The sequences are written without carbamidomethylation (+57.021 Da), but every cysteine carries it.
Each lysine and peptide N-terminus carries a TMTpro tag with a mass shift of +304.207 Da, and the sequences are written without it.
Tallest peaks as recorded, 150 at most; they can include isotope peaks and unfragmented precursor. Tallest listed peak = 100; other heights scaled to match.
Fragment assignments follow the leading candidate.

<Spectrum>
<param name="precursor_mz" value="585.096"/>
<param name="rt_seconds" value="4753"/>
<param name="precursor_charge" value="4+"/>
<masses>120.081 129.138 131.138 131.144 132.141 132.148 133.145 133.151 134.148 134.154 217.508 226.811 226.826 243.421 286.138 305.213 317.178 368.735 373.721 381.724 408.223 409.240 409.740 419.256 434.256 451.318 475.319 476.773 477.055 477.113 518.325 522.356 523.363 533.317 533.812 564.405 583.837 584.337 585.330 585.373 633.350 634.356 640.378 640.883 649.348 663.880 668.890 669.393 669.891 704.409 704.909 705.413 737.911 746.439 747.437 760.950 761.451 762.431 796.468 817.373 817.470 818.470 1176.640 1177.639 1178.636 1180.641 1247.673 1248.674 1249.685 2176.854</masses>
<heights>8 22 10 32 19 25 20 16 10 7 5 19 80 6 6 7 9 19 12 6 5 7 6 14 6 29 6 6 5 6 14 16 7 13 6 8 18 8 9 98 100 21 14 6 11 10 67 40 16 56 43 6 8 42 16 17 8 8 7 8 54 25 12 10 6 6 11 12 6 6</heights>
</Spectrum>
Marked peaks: 451.318 is y1 +K, 368.735 is y3 2+ +ER, 476.773 is y5 2+ +TD, 533.317 is y6 2+ +I, 640.378 is y8 2+ +IT, 668.890 is y9 2+ +G, 704.409 is y10 2+ +A, 760.950 is y11 2+ +L, 796.468 is y12 2+ +A, 419.256 is b1 +N, 518.325 is b2 +V, 633.350 is b3 +D, 746.439 is b4 +L, 817.470 is b5 +A, 305.213 is tag ion, 129.138 is reporter ion, 131.138 is reporter ion, 131.144 is reporter ion, 132.141 is reporter ion, 132.148 is reporter ion, 133.145 is reporter ion, 133.151 is reporter ion, 134.148 is reporter ion, 134.154 is reporter ion, 634.356 is b3 iso1, 640.883 is y8 2+ iso1, 669.393 is y9 2+ iso1, 669.891 is y9 2+ iso2, 704.909 is y10 2+ iso1, 705.413 is y10 2+ iso2, 747.437 is b4 iso1, 761.451 is y11 2+ iso1, 818.470 is b5 iso1
Best candidate: NVDLALAGITITDERK
Estimated confidence: 99%
Modified residues: only the fixed ones | Elemental formula: C90[13C]14H179N23[15N]4O32 | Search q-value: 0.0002 | Precursor neutral mass: 2336.355 Da | Residues the ladder does not order: I9-T10, T12-D13, E14-R15

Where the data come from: The protease used was trypsin. Acquisition was done on Orbitrap Fusion Lumos.